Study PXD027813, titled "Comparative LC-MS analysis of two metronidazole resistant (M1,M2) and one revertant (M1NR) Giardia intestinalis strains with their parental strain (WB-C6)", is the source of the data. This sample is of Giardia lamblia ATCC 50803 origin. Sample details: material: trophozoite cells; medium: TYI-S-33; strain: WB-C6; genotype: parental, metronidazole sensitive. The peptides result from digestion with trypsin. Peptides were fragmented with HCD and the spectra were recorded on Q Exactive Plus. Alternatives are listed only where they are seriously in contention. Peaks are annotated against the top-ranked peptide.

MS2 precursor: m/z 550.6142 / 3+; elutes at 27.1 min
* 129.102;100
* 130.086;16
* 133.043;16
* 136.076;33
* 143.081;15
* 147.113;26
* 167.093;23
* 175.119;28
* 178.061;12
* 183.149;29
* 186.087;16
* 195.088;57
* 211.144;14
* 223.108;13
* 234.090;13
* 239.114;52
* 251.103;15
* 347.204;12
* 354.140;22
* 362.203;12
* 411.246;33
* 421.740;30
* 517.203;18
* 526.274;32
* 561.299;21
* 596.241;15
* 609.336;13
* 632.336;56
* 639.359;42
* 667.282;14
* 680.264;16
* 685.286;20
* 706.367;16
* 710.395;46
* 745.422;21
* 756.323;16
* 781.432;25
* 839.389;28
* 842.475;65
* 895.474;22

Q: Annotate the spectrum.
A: y1+ +K = 147.113, y4+ +SGA = 362.203, y6+ +AQ = 561.299, y7+ +A = 632.336, y8+ +L = 745.422, y9+ +P = 842.475, y9++ = 421.740, y13++ = 706.367, b2+ +TH = 239.114, b3+ +D = 354.140, b4+ +Y = 517.203, b5+ +Y = 680.264, y1-H2O+ = 129.102, y1-NH3+ = 130.086, imm Y = 136.076

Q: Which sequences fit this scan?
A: THDYYKPLAAQSGAK (99%)

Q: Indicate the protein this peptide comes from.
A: Dynamin (GL50803_0014373, E2RU04, Giardia intestinalis), residues 275 to 289.

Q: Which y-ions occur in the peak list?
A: y1, y4, y6, y7, y8, y9 and y13.